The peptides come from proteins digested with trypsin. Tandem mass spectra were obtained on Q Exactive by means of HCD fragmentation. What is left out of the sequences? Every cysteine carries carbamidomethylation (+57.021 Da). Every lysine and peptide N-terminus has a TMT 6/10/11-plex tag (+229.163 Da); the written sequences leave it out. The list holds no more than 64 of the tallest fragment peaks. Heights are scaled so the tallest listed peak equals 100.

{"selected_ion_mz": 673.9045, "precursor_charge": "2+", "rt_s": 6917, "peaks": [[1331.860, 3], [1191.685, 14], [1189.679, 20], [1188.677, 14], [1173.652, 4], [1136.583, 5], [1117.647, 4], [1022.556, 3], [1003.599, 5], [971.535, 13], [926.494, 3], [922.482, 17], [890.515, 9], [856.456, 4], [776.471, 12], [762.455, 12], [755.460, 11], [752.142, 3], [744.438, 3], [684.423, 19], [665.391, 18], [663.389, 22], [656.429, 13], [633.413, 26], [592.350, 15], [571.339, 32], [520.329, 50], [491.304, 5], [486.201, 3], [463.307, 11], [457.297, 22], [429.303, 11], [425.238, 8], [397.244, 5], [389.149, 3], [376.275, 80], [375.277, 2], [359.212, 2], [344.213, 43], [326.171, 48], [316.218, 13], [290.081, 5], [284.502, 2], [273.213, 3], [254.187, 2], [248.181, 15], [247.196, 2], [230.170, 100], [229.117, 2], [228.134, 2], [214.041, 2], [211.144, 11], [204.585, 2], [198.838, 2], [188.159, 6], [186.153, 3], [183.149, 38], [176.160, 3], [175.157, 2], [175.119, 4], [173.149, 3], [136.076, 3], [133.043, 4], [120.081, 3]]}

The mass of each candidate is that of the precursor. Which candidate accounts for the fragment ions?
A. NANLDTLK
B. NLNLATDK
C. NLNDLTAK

The peptide is NLNLATDK (B). Matched ions (b and y): 4 for A, 13 for B and 8 for C.

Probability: 99%
Explained peaks: cleaved tag at 230.17, a1 at 316.22, b1 at 344.21, y1 at 376.28, a2 at 429.30, b2 at 457.30, y2 at 491.30, b3 at 571.34, y3 at 592.35, a4 at 656.43, y4 at 663.39, p-NH3^2+ at 665.39, b4 at 684.42, b5 at 755.46, y5 at 776.47, y6 at 890.52, b7 at 971.54, y7 at 1003.60